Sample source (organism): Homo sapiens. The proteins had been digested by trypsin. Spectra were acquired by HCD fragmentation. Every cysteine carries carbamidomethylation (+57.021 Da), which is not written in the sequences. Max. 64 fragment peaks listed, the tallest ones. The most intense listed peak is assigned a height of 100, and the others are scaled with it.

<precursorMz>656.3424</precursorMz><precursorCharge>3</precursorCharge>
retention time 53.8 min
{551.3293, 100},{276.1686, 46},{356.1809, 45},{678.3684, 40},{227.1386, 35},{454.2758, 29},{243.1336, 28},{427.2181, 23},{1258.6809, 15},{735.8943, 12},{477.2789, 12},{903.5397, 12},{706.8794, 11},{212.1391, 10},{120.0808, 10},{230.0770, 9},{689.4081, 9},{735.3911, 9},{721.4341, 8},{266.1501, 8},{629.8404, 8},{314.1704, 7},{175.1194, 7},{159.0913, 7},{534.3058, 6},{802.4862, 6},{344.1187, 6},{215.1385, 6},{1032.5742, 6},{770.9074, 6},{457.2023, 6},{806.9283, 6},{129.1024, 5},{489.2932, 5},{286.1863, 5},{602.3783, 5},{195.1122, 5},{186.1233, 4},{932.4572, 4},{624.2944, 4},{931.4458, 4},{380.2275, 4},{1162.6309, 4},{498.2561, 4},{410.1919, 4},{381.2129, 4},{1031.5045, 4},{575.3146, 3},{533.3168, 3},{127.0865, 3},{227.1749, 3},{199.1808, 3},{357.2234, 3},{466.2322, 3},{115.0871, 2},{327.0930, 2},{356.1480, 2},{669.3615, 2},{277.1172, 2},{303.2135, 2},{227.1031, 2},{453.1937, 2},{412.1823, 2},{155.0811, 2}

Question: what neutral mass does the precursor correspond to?
1966.005 Da = 3 × (m/z − 1.00728).

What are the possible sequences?
  (ac)-ALEAAGGPPEETLSLWKR (firm, 99%)

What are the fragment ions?
175.1194 is y1 | 303.2135 is y2 | 489.2932 is y3 | 602.3783 is y4 | 689.4081 is y5 | 802.4862 is y6 | 903.5397 is y7 | 1032.5742 is y8 | 1258.6809 is y10 | 629.8404 is y10++ | 678.3684 is y11++ | 706.8794 is y12++ | 735.3911 is y13++ | 770.9074 is y14++ | 227.1386 is b2 | 356.1809 is b3 | 427.2181 is b4 | 498.2561 is b5 | 286.1863 is y2-NH3 | 669.3615 is y11-H2O++ | 314.1704 is internal LEA | 453.1937 is internal PPEE | 159.0913 is immonium W | 735.8943 is y13++ M+1

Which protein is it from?
Endonuclease V (ENDOV, Q8N8Q3), residues 2 to 19.

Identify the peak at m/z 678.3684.
That's y11++ at m/z 678.3684, in other words the last 11 residues (PPEETLSLWKR), charge 2+.